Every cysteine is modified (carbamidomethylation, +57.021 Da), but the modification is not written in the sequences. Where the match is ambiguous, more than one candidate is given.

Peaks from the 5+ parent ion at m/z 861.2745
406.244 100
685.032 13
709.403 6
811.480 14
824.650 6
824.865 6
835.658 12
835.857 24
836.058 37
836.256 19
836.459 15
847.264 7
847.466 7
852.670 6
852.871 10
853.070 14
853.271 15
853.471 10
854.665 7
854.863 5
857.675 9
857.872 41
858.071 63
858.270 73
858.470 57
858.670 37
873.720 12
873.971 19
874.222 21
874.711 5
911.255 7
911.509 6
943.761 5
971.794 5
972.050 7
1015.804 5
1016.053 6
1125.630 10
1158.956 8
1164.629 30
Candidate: AGGPHLEYFVRLEVRRGDLAALLSGVRQVSEDVRSPAGPK, 0.60 or other, 0.40
What each peak is:
406.244 100 y8^2+
685.032 13 b18^3+
709.403 6 n/a
811.480 14 y8
824.650 6 n/a
824.865 6 n/a
835.658 12 y38^5+
835.857 24 y38^5+ isotope
836.058 37 y38^5+ 2nd isotope
836.256 19 y38^5+ 3rd isotope
836.459 15 n/a
847.264 7 n/a
847.466 7 n/a
852.670 6 n/a
852.871 10 n/a
853.070 14 n/a
853.271 15 n/a
853.471 10 n/a
854.665 7 n/a
854.863 5 n/a
857.675 9 p-H2O^5+
857.872 41 p-NH3^5+
858.071 63 p-NH3^5+ isotope
858.270 73 p-NH3^5+ 2nd isotope
858.470 57 p-NH3^5+ 3rd isotope
858.670 37 n/a
873.720 12 n/a
873.971 19 n/a
874.222 21 n/a
874.711 5 n/a
911.255 7 n/a
911.509 6 n/a
943.761 5 n/a
971.794 5 n/a
972.050 7 n/a
1015.804 5 n/a
1016.053 6 n/a
1125.630 10 y22^2+
1158.956 8 n/a
1164.629 30 b32^3+

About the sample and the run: Sample source (organism): Homo sapiens. Digest: trypsin. Fragmentation mode: HCD.